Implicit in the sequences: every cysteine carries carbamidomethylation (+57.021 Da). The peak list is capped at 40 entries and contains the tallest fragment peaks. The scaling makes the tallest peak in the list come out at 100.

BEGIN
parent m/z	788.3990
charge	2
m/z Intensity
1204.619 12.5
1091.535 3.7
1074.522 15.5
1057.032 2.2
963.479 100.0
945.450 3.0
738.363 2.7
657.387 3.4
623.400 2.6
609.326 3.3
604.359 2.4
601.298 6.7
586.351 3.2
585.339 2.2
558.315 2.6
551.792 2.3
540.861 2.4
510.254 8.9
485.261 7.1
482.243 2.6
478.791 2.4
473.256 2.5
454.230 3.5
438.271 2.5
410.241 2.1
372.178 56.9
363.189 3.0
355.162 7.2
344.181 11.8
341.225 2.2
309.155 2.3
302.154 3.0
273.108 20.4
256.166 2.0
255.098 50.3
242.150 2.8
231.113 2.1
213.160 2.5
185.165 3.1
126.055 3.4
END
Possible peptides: {"[Acetyl]-TEVLQPGAEVFSEK": "secure, 99%"}
Calculated mass: 1574.7828 Da
Mass error: +0.4 ppm
Share of listed intensity explained: 87%
Bonds covered: 8 of 13
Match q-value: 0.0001
Observed mass: 1574.783 Da
Residues whose order the peaks leave open: T1-E2, P6-A8, S12-K14
Fragment ions: 363.189 (y3), 510.254 (y4), 609.326 (y5), 738.363 (y6), 963.479 (y9), 482.243 (y9(2+)), 1091.535 (y10), 1204.619 (y11), 273.108 (b2), 372.178 (b3), 485.261 (b4), 1074.522 (y10-17), 255.098 (b2-18), 344.181 (a3), 185.165 (int. VL-28), 213.160 (int. VL), 242.150 (int. LQ), 355.162 (int. PGAE), 438.271 (int. VLQP), 454.230 (int. PGAEV), 601.298 (int. PGAEVF)

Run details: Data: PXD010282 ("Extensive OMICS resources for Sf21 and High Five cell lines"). The study covers Spodoptera frugiperda and Trichoplusia ni. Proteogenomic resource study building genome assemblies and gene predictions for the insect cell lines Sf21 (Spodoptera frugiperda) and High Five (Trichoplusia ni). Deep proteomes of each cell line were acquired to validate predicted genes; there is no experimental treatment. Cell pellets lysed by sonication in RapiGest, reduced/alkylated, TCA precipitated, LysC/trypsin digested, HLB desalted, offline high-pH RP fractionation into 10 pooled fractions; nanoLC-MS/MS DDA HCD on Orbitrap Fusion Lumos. Recorded for this sample: strain: High Five; material: cells; extract: tryptic peptides, high pH reversed-phase prefractionated; method: MaxQuant Andromeda peak list, HCD FTMS. The peptides result from digestion with trypsin. Note that fragments of known charge are reported as if singly charged.